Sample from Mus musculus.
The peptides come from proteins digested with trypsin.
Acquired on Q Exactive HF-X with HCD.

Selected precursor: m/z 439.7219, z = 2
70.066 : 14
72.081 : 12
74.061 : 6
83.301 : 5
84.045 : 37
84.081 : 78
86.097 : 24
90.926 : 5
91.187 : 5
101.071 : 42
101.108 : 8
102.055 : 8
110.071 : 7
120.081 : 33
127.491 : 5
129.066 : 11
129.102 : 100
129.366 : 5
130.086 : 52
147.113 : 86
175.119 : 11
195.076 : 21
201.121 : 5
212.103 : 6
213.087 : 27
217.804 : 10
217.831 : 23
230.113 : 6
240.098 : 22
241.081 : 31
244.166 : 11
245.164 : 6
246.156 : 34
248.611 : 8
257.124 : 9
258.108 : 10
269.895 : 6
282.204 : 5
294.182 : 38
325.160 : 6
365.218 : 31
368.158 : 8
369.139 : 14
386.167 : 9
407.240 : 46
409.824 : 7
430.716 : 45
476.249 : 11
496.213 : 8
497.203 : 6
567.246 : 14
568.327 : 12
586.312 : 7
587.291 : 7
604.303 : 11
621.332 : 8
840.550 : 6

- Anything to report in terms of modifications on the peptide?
  No modifications to list.

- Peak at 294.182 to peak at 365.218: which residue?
  It works out to 71.036, which fits alanine (A) (residue mass 71.037).

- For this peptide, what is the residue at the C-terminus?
  Lysine, K.

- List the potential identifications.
  QEQQAFK
Confidence: almost certain, 99%
Alternative assignments: nothing close

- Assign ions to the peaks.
  y1 (147.113), y2 (294.182), y3 (365.218), y5 (621.332), b2 (258.108), b3 (386.167), y1-H2O (129.102), y1-NH3 (130.086), y4-NH3 (476.249), y5-NH3 (604.303), b2-H2O (240.098), b2-NH3 (241.081), b3-H2O (368.158), b3-NH3 (369.139), b4-H2O (496.213), b4-NH3 (497.203), b5-H2O (567.246), a1 (101.071), a2 (230.113), precursor-H2O++ (430.716), internal-QQ (257.124), imm. E-H2O (84.045), imm. K-NH3 (84.081), imm. K (101.108), imm. E (102.055), imm. F (120.081)

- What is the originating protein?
  Cytoskeleton-associated protein 4 (Ckap4, Q8BMK4), residues 313 to 319.

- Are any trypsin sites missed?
  No missed sites.

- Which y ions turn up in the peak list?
  y1, y2, y3 and y5.